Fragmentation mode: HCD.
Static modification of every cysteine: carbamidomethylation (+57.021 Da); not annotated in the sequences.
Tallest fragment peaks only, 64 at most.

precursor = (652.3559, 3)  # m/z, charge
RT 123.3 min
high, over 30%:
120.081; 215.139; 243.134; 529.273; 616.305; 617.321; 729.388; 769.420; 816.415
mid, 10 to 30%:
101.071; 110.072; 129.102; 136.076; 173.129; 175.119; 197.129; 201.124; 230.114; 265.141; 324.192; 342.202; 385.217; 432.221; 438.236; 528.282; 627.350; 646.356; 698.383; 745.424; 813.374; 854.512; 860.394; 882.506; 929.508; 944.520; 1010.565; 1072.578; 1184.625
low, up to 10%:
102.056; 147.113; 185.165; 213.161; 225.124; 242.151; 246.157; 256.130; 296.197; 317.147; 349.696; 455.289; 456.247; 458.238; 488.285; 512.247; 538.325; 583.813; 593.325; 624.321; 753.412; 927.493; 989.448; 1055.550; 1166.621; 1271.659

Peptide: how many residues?
19 residues long.

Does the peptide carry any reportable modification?
No, none.

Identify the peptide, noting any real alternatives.
EIVLTQSPGTLSLSPGERA, probability 0.99

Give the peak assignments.
- y2, 246.157
- y4, 432.221
- y5, 529.273
- y5^2, 265.141
- y6, 616.305
- y7, 729.388
- y8, 816.415
- y9, 929.508
- y12, 1184.625
- y13, 1271.659
- b2, 243.134
- b3, 342.202
- b4, 455.289
- y5-NH3, 512.247
- y9-H2O^2, 456.247
- y12-H2O, 1166.621
- y12-H2O^2, 583.813
- b2-H2O, 225.124
- b3-H2O, 324.192
- b5-H2O, 538.325
- b7-H2O, 753.412
- a1, 102.056
- a2, 215.139
- precursor-H2O^3, 646.356
- LS-CO internal, 173.129
- IV-CO internal, 185.165
- LS internal, 201.124
- IV internal, 213.161
- TQ internal, 230.114
- PGT internal, 256.130
- TQS internal, 317.147
- imm(Q), 101.071
Further peaks fit a co-eluting peptide: RVELEAALQQAKEELAR (3+), giving y1 175.119, b3 385.217, y4 488.285, y5 617.321, b5 627.350, b6 698.383, y6 745.424, b7 769.420, b8 882.506, y8 944.520, b9 1010.565, y9 1072.578